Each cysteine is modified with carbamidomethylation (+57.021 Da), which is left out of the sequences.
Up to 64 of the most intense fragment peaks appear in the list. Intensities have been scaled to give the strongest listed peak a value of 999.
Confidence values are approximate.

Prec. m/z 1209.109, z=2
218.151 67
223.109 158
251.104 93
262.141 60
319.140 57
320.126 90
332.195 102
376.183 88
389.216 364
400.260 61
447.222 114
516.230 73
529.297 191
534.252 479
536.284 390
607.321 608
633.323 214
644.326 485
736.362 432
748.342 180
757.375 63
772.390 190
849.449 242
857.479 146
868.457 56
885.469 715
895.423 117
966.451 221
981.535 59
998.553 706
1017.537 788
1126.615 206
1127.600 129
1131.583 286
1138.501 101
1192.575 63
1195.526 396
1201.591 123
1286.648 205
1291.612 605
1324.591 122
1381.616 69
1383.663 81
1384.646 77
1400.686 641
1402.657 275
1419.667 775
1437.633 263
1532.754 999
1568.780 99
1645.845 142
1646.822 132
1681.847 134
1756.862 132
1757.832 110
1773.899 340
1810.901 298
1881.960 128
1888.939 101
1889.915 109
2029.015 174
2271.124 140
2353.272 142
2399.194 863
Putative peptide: KGTLEDQIIQCNPALEAFGNAK, 99%
PTMs: only the fixed ones; Explained intensity: 71%; Order not shown by the fragments: K1-L4, P13-A14
Peak identities: y2 +AK (218.15), y3 +N (332.20), y4 +G (389.22), y5 +F (536.28), y6 +A (607.32), y7 +E (736.36), y8 +L (849.45), y10 +PA (1017.54), y11 +N (1131.58), y12 +C (1291.61), y13 +Q (1419.67), y14 +I (1532.75), y15 +I (1645.85), y16 +Q (1773.90), y17 +D (1888.94), b4 (400.26), b5 +E (529.30), b6 +D (644.33), b7 +Q (772.39), b8 +I (885.47), b9 +I (998.55), b10 +Q (1126.62), b11 +C (1286.65), b12 +N (1400.69), b14 +PA (1568.78), b15 +L (1681.85), b16 +E (1810.90), b17 +A (1881.96), b18 +F (2029.02), b21 +GNA (2271.12), y13-NH3 (1402.66), y16-NH3 (1756.86), b9-NH3 (981.54), b12-NH3 (1383.66), a8 (857.48), internal FGN (319.14)

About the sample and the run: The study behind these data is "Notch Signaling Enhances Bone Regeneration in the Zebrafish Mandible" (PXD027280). Material from Danio rerio was analysed. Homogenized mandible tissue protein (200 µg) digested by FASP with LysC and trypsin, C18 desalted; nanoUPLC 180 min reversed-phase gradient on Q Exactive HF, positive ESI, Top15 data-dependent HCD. Recorded for this sample: material: regenerating mandible tissue. The protein sample was treated with trypsin for digestion. Instrument = Q Exactive HF. Fragment peaks have been charge-reduced to 1+ wherever their charge could be determined.